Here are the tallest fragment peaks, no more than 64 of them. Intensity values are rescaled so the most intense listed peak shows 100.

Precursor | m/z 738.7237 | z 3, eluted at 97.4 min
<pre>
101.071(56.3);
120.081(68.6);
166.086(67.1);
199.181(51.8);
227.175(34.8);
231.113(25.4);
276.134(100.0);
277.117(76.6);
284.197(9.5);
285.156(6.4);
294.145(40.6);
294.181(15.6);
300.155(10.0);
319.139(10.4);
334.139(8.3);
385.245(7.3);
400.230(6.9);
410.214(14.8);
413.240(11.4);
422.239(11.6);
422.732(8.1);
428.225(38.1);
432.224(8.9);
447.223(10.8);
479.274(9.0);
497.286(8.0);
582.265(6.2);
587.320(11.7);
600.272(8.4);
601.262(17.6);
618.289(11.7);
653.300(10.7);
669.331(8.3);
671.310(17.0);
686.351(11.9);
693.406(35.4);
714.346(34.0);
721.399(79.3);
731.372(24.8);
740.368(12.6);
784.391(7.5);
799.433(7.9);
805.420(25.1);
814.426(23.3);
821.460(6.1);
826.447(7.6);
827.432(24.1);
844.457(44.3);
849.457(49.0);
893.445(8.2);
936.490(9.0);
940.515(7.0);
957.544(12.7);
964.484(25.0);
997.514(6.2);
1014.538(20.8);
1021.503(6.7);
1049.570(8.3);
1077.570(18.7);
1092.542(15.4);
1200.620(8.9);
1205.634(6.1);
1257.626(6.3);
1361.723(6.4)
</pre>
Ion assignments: 166.09 is y1, 294.15 is y2, 587.32 is y5, 1014.54 is y9, 1257.63 is y12, 227.18 is b2, 284.20 is b3, 413.24 is b4, 731.37 is b7, 844.46 is b8, 957.54 is b9, 1200.62 is b12, 814.43 is b16 2+, 276.13 is y2-H2O, 277.12 is y2-NH3, 997.51 is y9-NH3, 714.35 is b7-NH3, 826.45 is b8-H2O, 827.43 is b8-NH3, 940.52 is b9-NH3, 805.42 is b16-H2O 2+, 199.18 is a2, 385.25 is a4, 285.16 is internal GNL, 294.18 is internal PPV, 300.16 is internal LGE, 319.14 is internal FGN, 334.14 is internal GEF, 422.24 is internal PPVQ, 428.23 is internal PRSS, 432.22 is internal FGNL, 447.22 is internal LGEF, 101.07 is imm Q, 120.08 is imm F
Best hit: ILGEFGNLIAGDPRSSPPVQF (prob. 99%)
Calculated monoisotopic mass: 2213.1481 Da
Backbone bonds with an ion: 10 of 20
Taxon: Homo sapiens
Observed mass: 2213.149 Da

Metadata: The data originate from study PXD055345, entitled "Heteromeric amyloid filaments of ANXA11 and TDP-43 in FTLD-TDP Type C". Sample from Homo sapiens. Sample conditions: material: prefrontal cortex, sarkosyl-insoluble filament extract; clinical group: FTLD-TDP type C; extract: sarkosyl-insoluble, chymotrypsin digest; fraction: 3. For digestion, chymotrypsin was used. Fragment spectra were generated by HCD and measured on Q Exactive Plus.